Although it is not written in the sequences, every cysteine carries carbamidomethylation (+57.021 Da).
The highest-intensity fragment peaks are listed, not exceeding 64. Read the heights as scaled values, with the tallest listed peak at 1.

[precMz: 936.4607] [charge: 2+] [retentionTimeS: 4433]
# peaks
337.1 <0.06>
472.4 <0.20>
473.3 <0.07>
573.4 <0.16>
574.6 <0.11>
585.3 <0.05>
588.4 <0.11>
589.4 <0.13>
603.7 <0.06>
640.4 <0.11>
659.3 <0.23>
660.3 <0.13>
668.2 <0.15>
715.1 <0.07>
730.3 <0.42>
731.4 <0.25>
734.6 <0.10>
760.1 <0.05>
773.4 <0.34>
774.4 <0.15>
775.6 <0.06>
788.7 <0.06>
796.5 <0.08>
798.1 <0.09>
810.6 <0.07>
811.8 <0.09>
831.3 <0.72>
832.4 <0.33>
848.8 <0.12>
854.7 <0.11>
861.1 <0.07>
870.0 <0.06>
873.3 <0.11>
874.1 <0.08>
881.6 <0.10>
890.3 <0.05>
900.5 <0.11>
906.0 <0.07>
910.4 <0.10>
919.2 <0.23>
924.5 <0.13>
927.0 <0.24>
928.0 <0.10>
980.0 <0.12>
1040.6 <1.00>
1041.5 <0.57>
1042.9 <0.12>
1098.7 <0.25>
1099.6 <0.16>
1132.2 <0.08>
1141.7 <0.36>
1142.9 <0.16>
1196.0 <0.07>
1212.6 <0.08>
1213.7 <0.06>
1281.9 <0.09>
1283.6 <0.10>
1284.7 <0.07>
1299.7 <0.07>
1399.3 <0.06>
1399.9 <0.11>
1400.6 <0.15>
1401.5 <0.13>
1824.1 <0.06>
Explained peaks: 472.4 [y4], 573.4 [y5], 773.4 [y7], 1040.6 [y10], 1141.7 [y11], 1283.6 [y13], 589.4 [b4], 660.3 [b5], 731.4 [b6], 1099.6 [b10], 1299.7 [b12], 1400.6 [b13], 473.3 [y4 13C], 774.4 [y7 13C], 1041.5 [y10 13C], 1142.9 [y11 13C], 1284.7 [y13 13C], 1401.5 [b13 13C]
Putative peptide: [Carbamyl]-TEWEAATPAVAETPDIK (prob. 40%) / another sequence or form (prob. 60%)
Neutral mass: 1870.907 Da

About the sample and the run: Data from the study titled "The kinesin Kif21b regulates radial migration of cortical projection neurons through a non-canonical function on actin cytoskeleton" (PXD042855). The analysed material came from Mus musculus. Conditions of this sample: material: brain cortex; time: embryonic day 18. Enzyme used for proteolysis: trypsin. Measured on Orbitrap Exploris 480 (CID). Fragment tolerance: 0.5 m/z.